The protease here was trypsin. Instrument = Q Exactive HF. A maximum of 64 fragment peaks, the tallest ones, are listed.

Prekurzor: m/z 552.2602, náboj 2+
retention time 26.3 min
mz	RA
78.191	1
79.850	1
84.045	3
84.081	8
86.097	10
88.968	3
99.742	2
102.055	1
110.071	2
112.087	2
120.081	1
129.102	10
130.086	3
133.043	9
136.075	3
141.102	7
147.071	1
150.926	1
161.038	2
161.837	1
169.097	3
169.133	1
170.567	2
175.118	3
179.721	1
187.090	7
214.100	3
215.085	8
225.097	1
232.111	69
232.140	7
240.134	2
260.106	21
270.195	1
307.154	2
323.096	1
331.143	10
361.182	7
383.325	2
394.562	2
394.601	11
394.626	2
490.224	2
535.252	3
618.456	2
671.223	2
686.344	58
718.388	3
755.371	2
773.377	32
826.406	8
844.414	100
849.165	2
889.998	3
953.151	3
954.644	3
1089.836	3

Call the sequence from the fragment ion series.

Precursor neutral mass is 1102.506 Da (m/z 552.2602, charge state 2+).

y series, C-terminal residue first, counted from water plus a proton (19.018):
y1 175.118: +156.100 = R
y2 232.140: +57.022 = G
y3 361.182: +129.042 = E
y4 490.224: +129.042 = E
y6 686.344: +196.120 = a mass that would fit P + V
y7 773.377: +87.033 = S
y8 844.414: +71.037 = A
Between the last y ion and the whole peptide (MH+): 259.10 = a mass that would fit C(+57.02) + V, or M + Q

Take a proton (1.007) as the start and read the b series from the N-terminus:
b2 260.106: +259.099 = a mass that would fit C(+57.02) + V, or M + Q
b3 331.143: +71.037 = A

What the steps support is [259.099 Da]AS[196.120 Da]EEGR; they leave the rest open.

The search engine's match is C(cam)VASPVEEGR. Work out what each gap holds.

259.099 = C(cam)V (calculated 259.099)
196.120 = PV (calculated 196.121)
Whole peptide: calculated 1102.508 Da, measured 1102.506.

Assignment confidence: 99%
Labelled peaks: {"y1": 175.12, "y2": 232.14, "y3": 361.18, "y4": 490.22, "y6": 686.34, "y7": 773.38, "y8": 844.41, "b2": 260.11, "b3": 331.14, "y7-H2O": 755.37, "y8-H2O": 826.41, "a1": 133.04, "a2": 232.11, "Imm-E-H2O": 84.05, "Imm-E": 102.06, "Imm-R-NH3": 112.09}